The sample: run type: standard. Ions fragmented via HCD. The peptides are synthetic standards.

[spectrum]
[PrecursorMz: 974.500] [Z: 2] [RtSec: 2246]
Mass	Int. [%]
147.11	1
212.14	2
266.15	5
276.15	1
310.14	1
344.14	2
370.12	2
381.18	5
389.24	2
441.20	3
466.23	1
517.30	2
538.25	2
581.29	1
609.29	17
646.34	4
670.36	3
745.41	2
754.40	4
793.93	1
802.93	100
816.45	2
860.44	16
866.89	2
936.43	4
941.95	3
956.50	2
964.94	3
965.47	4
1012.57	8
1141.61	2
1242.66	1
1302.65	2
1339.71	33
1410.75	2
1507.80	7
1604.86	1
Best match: VEDPPAPTEPVAVEQLEK
Confidence: confident, 99%
Chemical formula: C86H138N20O31
Monoisotopic mass: 1946.9837 Da
Share of listed intensity explained: 93%
Bonds covered: 15 of 17
Measured neutral mass: 1946.985 Da
Order not shown by the fragments: V1-E2, P10-V11
Matched peaks: 147.11 [y1]; 276.15 [y2]; 389.24 [y3]; 517.30 [y4]; 646.34 [y5]; 745.41 [y6]; 816.45 [y7]; 1012.57 [y9]; 1141.61 [y10]; 1242.66 [y11]; 1339.71 [y12]; 670.36 [y12²⁺]; 1410.75 [y13]; 1507.80 [y14]; 754.40 [y14²⁺]; 1604.86 [y15]; 802.93 [y15²⁺]; 860.44 [y16²⁺]; 344.14 [b3]; 441.20 [b4]; 538.25 [b5]; 609.29 [b6]; 936.43 [b9]; 1302.65 [b13]; 793.93 [y15-H2O²⁺]; 581.29 [a6]; 266.15 [internal-PPA]; 310.14 [internal-DPP]; 381.18 [internal-DPPA]